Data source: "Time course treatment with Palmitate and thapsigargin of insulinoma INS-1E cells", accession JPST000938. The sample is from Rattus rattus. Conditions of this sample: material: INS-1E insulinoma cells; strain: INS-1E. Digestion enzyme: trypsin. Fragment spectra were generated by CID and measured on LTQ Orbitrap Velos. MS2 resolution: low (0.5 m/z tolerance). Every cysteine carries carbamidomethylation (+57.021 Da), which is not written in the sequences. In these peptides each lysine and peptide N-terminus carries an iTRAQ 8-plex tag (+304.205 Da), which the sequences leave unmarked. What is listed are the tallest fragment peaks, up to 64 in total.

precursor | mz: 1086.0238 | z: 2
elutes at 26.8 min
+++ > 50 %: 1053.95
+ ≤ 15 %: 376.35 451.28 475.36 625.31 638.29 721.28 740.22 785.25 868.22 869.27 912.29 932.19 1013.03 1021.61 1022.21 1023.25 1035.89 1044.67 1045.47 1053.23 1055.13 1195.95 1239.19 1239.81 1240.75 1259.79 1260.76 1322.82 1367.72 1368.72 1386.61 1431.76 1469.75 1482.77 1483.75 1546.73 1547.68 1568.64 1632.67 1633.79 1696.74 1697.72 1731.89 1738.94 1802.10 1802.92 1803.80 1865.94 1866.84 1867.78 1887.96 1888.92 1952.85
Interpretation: AVYM[Oxidation]M[Oxidation]PTEGDDSSK
ID confidence: confident, 99%
Mods: oxidation on M4 and oxidation on M5 | Mass error: -2.4 ppm | Explained intensity: 15% | Cleavages seen: 9 of 13 | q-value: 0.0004 | Source protein: Ubiquitin carboxyl-terminal hydrolase 7 (Usp7, Q4VSI4) | Position in protein: 242-255 | Precursor neutral mass: 2170.033 Da
Interpreted peaks: 451.28 [y1], 625.31 [y3], 740.22 [y4], 912.29 [y6], 1696.74 [y12], 376.35 [b1], 475.36 [b2], 638.29 [b3], 785.25 [b4], 932.19 [b5], 1546.73 [b11], 1547.68 [b11 isotope], 1697.72 [y12 isotope]